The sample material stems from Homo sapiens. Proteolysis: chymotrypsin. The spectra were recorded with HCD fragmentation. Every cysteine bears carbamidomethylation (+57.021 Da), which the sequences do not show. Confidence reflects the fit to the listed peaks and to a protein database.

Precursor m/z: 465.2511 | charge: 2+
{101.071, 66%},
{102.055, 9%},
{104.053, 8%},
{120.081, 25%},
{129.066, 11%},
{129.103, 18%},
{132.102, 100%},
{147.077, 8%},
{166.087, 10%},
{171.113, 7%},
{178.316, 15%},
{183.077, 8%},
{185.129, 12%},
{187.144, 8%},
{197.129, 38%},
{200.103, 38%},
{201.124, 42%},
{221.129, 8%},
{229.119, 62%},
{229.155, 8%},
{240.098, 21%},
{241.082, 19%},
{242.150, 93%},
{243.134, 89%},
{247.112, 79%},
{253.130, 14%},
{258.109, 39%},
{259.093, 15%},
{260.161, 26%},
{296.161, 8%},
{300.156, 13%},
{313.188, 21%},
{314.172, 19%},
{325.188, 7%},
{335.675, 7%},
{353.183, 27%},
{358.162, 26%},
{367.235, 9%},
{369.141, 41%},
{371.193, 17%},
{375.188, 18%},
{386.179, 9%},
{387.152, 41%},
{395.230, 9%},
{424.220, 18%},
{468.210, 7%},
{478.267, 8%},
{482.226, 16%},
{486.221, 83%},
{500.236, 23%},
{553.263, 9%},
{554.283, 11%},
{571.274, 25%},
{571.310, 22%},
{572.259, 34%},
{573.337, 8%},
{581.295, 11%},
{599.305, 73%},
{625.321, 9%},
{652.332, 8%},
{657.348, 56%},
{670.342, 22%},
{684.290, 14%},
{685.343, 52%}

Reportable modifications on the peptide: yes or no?
No, there is none to report.

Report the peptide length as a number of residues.
Peptide length = 8 residues.

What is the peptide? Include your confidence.
QLEAIDQL
Match confidence: fairly confident, 90%
Next best: VEEQLAQL, doubtful, 5%
More than one peptide fits the precursor and some of the fragments.

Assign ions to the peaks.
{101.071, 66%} a1,
{102.055, 9%} immonium E,
{104.053, 8%} unknown,
{120.081, 25%} unknown,
{129.066, 11%} unknown,
{129.103, 18%} unknown,
{132.102, 100%} y1,
{147.077, 8%} unknown,
{166.087, 10%} unknown,
{171.113, 7%} unknown,
{178.316, 15%} unknown,
{183.077, 8%} unknown,
{185.129, 12%} unknown,
{187.144, 8%} unknown,
{197.129, 38%} unknown,
{200.103, 38%} unknown,
{201.124, 42%} unknown,
{221.129, 8%} unknown,
{229.119, 62%} unknown,
{229.155, 8%} unknown,
{240.098, 21%} unknown,
{241.082, 19%} unknown,
{242.150, 93%} b2,
{243.134, 89%} y2-17,
{247.112, 79%} unknown,
{253.130, 14%} unknown,
{258.109, 39%} unknown,
{259.093, 15%} unknown,
{260.161, 26%} y2,
{296.161, 8%} internal LEA-18,
{300.156, 13%} internal AID,
{313.188, 21%} unknown,
{314.172, 19%} internal LEA,
{325.188, 7%} unknown,
{335.675, 7%} unknown,
{353.183, 27%} b3-18,
{358.162, 26%} y3-17,
{367.235, 9%} unknown,
{369.141, 41%} unknown,
{371.193, 17%} b3,
{375.188, 18%} y3,
{386.179, 9%} unknown,
{387.152, 41%} unknown,
{395.230, 9%} unknown,
{424.220, 18%} b4-18,
{468.210, 7%} unknown,
{478.267, 8%} unknown,
{482.226, 16%} unknown,
{486.221, 83%} unknown,
{500.236, 23%} unknown,
{553.263, 9%} unknown,
{554.283, 11%} unknown,
{571.274, 25%} unknown,
{571.310, 22%} unknown,
{572.259, 34%} unknown,
{573.337, 8%} unknown,
{581.295, 11%} unknown,
{599.305, 73%} unknown,
{625.321, 9%} unknown,
{652.332, 8%} b6-18,
{657.348, 56%} unknown,
{670.342, 22%} b6,
{684.290, 14%} unknown,
{685.343, 52%} unknown

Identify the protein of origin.
Alpha-actinin-4 (ACTN4, O43707), residues 522 to 529.